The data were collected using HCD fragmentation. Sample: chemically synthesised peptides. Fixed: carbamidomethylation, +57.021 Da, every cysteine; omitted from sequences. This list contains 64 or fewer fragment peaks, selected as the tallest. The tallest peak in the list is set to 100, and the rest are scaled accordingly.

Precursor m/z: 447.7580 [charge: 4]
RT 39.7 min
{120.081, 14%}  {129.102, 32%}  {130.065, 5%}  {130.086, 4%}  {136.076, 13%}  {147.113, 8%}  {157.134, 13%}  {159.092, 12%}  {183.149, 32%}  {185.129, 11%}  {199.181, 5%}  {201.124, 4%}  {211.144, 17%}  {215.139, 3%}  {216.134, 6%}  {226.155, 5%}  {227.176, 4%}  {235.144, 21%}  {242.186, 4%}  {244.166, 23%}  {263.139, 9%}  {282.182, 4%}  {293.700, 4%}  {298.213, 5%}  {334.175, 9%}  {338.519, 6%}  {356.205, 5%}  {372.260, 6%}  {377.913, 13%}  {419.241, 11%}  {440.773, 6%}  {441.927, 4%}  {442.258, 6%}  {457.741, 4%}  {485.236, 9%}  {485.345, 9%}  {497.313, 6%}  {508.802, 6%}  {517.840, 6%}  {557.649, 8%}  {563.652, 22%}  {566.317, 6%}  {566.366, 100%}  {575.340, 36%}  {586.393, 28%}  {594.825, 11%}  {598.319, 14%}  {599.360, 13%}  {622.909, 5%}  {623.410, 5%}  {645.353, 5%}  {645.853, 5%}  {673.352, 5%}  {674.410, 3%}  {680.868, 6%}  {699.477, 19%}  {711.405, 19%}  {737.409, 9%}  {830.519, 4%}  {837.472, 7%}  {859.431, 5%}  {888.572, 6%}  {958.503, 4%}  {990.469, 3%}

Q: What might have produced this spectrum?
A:
1. VSKLATGDWMLTLKPK: very strong, 99%

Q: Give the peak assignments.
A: 129.102 y1-H2O+ | 586.393 y5+ | 244.166 y2+ | 563.652 y15+++ | 699.477 y6+ | 159.092 immonium W | 594.825 y10++ | 485.345 y4+ | 737.409 y13++ | 147.113 y1+ | 680.868 y12++ | 508.802 y8++ | 372.260 y3+ | 566.317 y9++ | 226.155 y2-H2O+ | 645.853 y11++ iso1 | 645.353 y11++ | 830.519 y7+ | 293.700 y5++ | 130.086 y1-NH3+ | 958.503 b9+

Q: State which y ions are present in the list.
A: y1, y2, y3, y4, y5, y6, y7, y8, y9, y10, y11, y12, y13 and y15.